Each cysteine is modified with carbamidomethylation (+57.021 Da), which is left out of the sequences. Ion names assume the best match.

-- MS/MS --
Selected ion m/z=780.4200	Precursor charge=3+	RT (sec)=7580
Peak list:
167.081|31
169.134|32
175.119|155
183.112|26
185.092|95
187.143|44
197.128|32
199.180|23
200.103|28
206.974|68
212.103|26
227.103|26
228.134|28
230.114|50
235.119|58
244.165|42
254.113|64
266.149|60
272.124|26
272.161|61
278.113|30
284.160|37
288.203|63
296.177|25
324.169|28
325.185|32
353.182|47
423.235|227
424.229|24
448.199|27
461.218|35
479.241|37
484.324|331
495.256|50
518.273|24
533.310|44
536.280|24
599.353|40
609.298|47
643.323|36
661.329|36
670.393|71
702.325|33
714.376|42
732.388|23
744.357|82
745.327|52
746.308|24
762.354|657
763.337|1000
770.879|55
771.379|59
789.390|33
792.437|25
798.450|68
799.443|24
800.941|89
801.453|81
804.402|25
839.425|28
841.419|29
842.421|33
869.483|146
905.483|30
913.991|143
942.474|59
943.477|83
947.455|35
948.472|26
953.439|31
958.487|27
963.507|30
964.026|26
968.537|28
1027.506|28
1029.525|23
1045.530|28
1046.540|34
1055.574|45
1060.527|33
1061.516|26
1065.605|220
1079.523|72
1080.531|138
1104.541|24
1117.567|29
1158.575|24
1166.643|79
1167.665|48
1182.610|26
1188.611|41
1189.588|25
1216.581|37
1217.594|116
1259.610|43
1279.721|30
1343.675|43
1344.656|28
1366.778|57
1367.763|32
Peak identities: y1 at 175.119, b3-H2O at 212.103, b3 at 230.114, int. SPS-H2O at 254.113, int. PSV-H2O at 266.149, int. SPS at 272.124, int. PSV at 284.160, y4 at 484.324, b6-H2O at 495.256, y10 2+ at 533.310, int. PHSLT at 536.280, y5 at 599.353, int. PEPHSL at 661.329, y6 at 670.393, y15-NH3 2+ at 792.437, y7 at 798.450, y15 2+ at 800.941, y8 at 869.483, y17-NH3 2+ at 905.483, y17 2+ at 913.991, y18 2+ at 963.507, y9 at 968.537, y20 2+ at 1055.574, y10 at 1065.605, y11 at 1166.643, y12 at 1279.721, y13 at 1366.778
What it could be:
1) AASPSVPEPHSLTPVAQADPLVR (very strong)
Mods: none; Formula: C103H167N29O33; Precursor error: +4.3 ppm; Organism: Homo sapiens; Residues whose order the peaks leave open: A1-S3, P4-S5, P7-E8, P9-H10, P20-V22

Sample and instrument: Sample from Homo sapiens. Fragmented using HCD.